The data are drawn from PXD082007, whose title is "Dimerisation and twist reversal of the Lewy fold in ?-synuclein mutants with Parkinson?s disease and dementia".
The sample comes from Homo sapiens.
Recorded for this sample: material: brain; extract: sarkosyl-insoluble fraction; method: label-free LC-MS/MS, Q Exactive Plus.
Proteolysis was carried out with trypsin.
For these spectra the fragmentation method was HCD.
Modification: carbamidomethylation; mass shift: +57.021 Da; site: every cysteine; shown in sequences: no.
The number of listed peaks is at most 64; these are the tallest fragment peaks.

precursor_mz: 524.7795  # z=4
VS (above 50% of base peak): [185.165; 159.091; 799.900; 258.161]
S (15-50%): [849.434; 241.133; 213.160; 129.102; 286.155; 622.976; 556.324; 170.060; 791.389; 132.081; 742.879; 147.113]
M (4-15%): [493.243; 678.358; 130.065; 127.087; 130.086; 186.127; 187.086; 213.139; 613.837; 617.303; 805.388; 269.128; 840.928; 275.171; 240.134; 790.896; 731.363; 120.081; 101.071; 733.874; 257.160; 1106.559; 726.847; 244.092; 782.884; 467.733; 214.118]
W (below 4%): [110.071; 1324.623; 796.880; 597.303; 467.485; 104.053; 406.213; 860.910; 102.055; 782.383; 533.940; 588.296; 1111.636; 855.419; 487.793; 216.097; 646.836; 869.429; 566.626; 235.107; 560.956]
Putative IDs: {"LVWVNEEDHLRVISMQK": "99%"}
Modified residues: none | Chemical formula: C93H150N26O27S | Precursor mass error: +0.2 ppm | Cleavages seen: 12 of 16 | Protein match: Creatine kinase B-type (CKB, P12277) | Residues: 226-242 | Taxon: Homo sapiens | Observed mass: 2095.089 Da
Peak annotations: Imm-Q 101.07, Imm-E 102.06, Imm-M 104.05, Imm-H 110.07, y1-H2O 129.10, y1-NH3 130.09, y1 147.11, Imm-W 159.09, a2 185.17, b2 213.16, VN internal 214.12, NE-CO internal 216.10, NE internal 244.09, y2-H2O 257.16, VW-CO internal 258.16, y2 275.17, VW internal 286.16, y3 406.21, y8(2+) 487.79, y4 493.24, y9(2+) 556.32, y14(3+) 566.63, y10(2+) 613.84, y11(2+) 678.36, y12-H2O(2+) 733.87, y12(2+) 742.88, y13-H2O(2+) 790.90, y13-NH3(2+) 791.39, y13(2+) 799.90, y14-NH3(2+) 840.93, y14(2+) 849.43, y9 1111.64